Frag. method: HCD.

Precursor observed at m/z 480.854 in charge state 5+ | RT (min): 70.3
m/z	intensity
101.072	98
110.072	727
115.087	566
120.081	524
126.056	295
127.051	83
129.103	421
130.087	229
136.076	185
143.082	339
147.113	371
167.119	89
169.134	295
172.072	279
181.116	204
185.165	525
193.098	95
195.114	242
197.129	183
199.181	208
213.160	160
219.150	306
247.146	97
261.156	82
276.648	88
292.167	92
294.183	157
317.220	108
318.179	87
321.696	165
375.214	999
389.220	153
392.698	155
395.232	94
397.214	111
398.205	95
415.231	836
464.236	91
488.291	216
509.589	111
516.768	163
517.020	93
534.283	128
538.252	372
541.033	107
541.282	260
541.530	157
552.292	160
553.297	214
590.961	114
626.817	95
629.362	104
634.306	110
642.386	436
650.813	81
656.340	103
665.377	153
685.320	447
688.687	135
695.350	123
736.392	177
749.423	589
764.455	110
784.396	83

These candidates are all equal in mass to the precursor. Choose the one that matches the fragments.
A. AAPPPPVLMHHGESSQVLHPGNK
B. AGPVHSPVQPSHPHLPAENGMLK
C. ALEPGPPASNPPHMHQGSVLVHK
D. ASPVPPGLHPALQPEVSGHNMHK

Chosen: A (AAPPPPVLMHHGESSQVLHPGNK). Matching the b and y ions to the spectrum gives 15 for A, 1 for B, 1 for C and 1 for D.

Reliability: 99%
What each peak is: 101.07 -> Q immonium, 110.07 -> H immonium, 115.09 -> a2, 129.10 -> y1-18, 130.09 -> y1-17, 143.08 -> b2, 147.11 -> y1, 261.16 -> y2, 276.65 -> y5^2, 292.17 -> internal-PPP, 294.18 -> internal-PPV, 318.18 -> y3, 389.22 -> internal-PPPP, 398.21 -> y4-17, 415.23 -> y4, 488.29 -> internal-PPPPV, 509.59 -> y14^3, 552.29 -> y5, 590.96 -> y16^3, 626.82 -> y12^2, 656.34 -> y18^3, 665.38 -> y6, 688.69 -> y19^3, 695.35 -> y13^2, 764.46 -> y7